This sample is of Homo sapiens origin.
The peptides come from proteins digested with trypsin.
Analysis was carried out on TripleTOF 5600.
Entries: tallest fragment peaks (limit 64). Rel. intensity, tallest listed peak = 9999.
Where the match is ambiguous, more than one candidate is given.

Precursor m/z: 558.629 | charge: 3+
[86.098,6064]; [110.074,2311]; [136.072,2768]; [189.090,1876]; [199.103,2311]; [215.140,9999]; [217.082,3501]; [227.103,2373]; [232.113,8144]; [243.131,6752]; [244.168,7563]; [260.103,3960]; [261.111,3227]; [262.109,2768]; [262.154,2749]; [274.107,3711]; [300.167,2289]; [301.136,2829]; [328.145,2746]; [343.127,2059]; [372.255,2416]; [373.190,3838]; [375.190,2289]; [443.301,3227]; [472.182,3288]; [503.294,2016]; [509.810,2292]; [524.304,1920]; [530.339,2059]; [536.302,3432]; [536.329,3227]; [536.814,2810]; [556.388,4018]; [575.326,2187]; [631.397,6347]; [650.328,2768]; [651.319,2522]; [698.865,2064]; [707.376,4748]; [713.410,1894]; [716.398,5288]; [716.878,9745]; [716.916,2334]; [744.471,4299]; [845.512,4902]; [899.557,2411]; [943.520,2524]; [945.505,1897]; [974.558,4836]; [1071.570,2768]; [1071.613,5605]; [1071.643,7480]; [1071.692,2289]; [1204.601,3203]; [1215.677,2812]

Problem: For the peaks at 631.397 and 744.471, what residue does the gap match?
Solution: With a residue mass of 113.084, leucine or isoleucine (L/I) matches the gap of 113.074.

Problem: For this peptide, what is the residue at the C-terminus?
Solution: K, that is, lysine.

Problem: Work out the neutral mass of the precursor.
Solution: The expression (m/z − 1.00728) × 3 evaluates to 1672.865 Da.

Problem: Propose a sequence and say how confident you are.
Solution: LESEGSPETLTNLRK (99%)

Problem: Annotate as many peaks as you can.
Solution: 215.140 a2; 243.131 b2; 631.397 y5; 86.098 imm L/I; 1071.613 y9; 845.512 y7; 974.558 y8; 707.376 y13-H2O 2+; 744.471 y6; 536.302 y9 2+; 1215.677 y11; 530.339 y4

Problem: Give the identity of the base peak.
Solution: Peak at m/z 215.140, assigned a2: the first 2 residues (LE), charge 1+, minus CO.